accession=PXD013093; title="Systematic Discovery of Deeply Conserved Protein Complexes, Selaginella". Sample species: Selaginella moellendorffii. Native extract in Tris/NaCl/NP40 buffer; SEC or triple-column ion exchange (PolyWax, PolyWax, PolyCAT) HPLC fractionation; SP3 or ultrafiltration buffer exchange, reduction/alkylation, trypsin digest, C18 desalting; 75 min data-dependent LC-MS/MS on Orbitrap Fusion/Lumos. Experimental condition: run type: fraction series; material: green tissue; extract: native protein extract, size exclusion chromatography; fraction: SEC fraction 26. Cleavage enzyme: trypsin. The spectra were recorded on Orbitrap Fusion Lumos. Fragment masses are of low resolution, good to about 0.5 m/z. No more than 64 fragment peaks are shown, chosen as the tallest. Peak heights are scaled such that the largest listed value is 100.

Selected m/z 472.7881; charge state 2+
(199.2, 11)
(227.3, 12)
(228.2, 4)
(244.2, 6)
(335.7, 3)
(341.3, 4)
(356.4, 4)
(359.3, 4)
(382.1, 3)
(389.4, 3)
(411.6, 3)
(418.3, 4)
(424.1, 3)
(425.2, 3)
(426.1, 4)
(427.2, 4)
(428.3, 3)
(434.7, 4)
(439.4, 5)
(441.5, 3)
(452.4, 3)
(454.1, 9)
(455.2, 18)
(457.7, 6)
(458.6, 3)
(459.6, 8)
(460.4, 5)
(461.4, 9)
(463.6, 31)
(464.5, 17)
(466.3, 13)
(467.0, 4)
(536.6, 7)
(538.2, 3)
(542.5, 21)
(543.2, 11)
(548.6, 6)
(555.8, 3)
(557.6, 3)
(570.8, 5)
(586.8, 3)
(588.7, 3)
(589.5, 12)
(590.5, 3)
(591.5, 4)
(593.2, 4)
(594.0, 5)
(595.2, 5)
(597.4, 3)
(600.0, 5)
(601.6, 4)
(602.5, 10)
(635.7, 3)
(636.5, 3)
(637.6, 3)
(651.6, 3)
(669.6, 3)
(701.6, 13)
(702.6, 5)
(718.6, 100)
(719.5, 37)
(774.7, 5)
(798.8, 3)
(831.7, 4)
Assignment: LIESLLEK - 95%
Formula: C43H77N9O14
Theoretical neutral mass: 943.5590 Da
Protein's organism: Selaginella moellendorffii
Observed mass: 943.562 Da
Identified fragments: 199.2 = a2; 227.3 = b2; 356.4 = b3; 389.4 = y3; 463.6 = parent-H2O²⁺; 589.5 = y5; 590.5 = y5 iso1; 651.6 = b6-H2O; 669.6 = b6; 701.6 = y6-NH3; 702.6 = y6-NH3 iso1; 718.6 = y6; 719.5 = y6 iso1; 831.7 = y7